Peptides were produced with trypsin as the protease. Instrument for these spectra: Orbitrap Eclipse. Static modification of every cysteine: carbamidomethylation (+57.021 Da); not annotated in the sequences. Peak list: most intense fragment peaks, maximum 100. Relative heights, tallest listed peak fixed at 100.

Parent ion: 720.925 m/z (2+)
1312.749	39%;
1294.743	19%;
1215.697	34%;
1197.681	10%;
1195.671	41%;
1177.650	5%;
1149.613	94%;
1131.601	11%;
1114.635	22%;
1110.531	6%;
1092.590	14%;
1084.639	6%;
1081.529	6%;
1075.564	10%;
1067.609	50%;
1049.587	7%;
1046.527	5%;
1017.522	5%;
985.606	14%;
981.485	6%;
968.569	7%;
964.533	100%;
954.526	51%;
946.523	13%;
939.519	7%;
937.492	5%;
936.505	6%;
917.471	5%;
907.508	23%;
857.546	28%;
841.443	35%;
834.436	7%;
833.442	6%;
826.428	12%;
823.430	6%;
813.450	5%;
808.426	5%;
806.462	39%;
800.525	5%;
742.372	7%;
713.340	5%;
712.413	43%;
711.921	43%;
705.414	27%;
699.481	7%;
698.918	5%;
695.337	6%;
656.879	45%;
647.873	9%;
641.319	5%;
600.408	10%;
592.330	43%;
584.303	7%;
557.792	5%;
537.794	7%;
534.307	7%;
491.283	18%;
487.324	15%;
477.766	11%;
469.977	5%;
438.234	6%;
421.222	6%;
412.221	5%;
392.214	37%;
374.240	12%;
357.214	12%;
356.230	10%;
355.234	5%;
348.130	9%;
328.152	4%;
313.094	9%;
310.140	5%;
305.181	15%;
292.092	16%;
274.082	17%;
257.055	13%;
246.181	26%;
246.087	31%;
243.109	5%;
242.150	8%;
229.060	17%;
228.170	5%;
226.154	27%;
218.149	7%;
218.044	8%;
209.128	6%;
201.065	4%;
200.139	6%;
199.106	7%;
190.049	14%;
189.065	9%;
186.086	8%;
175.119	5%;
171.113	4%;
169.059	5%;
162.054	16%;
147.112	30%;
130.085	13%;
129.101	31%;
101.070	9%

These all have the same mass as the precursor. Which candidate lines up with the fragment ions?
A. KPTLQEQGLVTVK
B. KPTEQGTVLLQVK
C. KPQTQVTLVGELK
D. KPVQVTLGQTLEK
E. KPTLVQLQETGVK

Choose B, KPTEQGTVLLQVK.

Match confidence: 99%
Fragment ions: y1 at 147.112; y2 at 246.181; y3 at 374.240; y4 at 487.324; y5 at 600.408; y6 at 699.481; y7 at 800.525; y8 at 857.546; y9 at 985.606; y10 at 1114.635; y11 at 1215.697; y12 at 1312.749; y12^2 at 656.879; b2 at 226.154; b5 at 584.303; b6 at 641.319; b7 at 742.372; b8 at 841.443; b8^2 at 421.222; b9 at 954.526; b9^2 at 477.766; b10 at 1067.609; b10^2 at 534.307; b11 at 1195.671; b12 at 1294.743; b12^2 at 647.873; y1-H2O at 129.101; y1-NH3 at 130.085; y2-H2O at 228.170; y3-H2O at 356.230; y3-NH3 at 357.214; y9-NH3 at 968.569; y11-H2O at 1197.681; b2-NH3 at 209.128; b4-H2O at 438.234; b8-H2O at 823.430; b8-H2O^2 at 412.221; b9-H2O at 936.505; b9-NH3 at 937.492; b11-H2O at 1177.650; a8 at 813.450; precursor-H2O^2 at 711.921; precursor-NH3^2 at 712.413; internal-PT-CO at 171.113; internal-QG at 186.086; internal-PT at 199.106; internal-LQ at 242.150; internal-PTE-H2O at 310.140; internal-PTE at 328.152; internal-LLQ at 355.234; Imm-Q at 101.070